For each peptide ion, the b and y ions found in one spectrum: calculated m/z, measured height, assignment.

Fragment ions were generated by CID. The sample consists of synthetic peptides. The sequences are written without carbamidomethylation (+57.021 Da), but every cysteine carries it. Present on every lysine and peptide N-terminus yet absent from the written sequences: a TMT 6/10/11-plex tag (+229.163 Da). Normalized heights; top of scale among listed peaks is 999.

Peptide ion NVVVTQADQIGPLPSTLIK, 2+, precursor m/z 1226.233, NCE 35
344.213	20	b1
376.276	120	y1
443.282	110	b2
489.360	60	y2
542.350	220	b3
602.444	40	y3
641.418	240	b4
698.442	20	y11^2+
703.492	70	y4
742.466	80	b5
755.956	10	y12^2+
790.524	20	y5
855.504	20	y14^2+
870.525	130	b6
887.576	579	y6
941.562	160	b7
1000.660	20	y7
1056.589	470	b8
1097.713	300	y8
1154.735	999	y9
1184.647	390	b9
1267.819	210	y10
1297.731	779	b10
1354.753	230	b11
1395.877	260	y11
1451.806	10	b12
1510.904	140	y12
1564.890	300	b13
1581.941	150	y13
1710.000	60	y14
1748.974	20	b15
1811.048	240	y15
1850.022	20	b16
1910.116	70	y16
1963.106	30	b17

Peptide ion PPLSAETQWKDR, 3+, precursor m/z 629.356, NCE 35
417.245	30	y4^2+
531.798	400	y6^2+
537.360	50	b3
596.320	40	y7^2+
624.392	10	b4
647.404	10	y3
675.354	30	y9^2+
695.429	50	b5
731.896	20	y10^2+
780.423	250	y11^2+
798.961	30	b10^2+
824.472	190	b6
833.483	30	y4
856.475	999	b11^2+
925.519	20	b7
1053.578	20	b8
1062.589	20	y6
1349.701	10	y9
1559.838	20	y11

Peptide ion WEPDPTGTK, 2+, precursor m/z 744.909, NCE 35
376.276	60	y1
416.250	110	b1
477.323	20	y2
534.345	40	y3
545.292	410	b2
642.345	10	b3
732.445	999	y5
757.372	789	b4
847.472	20	y6
944.525	360	y7
955.472	20	b6
1012.494	10	b7
1073.568	60	y8
1113.541	30	b8

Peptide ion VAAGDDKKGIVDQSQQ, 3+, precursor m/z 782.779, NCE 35
329.239	93	b1
400.276	70	b2
471.313	46	b3
490.226	46	y4
558.327	46	b7^2+
605.253	23	y5
643.361	441	b5
704.321	46	y6
736.956	186	b8^2+
758.388	511	b6
765.466	186	b9^2+
794.975	465	y10^2+
822.008	256	b10^2+
852.488	534	y11^2+
871.543	256	b11^2+
874.427	23	y8
910.002	23	y12^2+
929.056	999	b12^2+
938.512	70	y13^2+
974.031	70	y14^2+
993.085	209	b13^2+
1009.550	232	y15^2+
1036.601	116	b14^2+
1100.631	186	b15^2+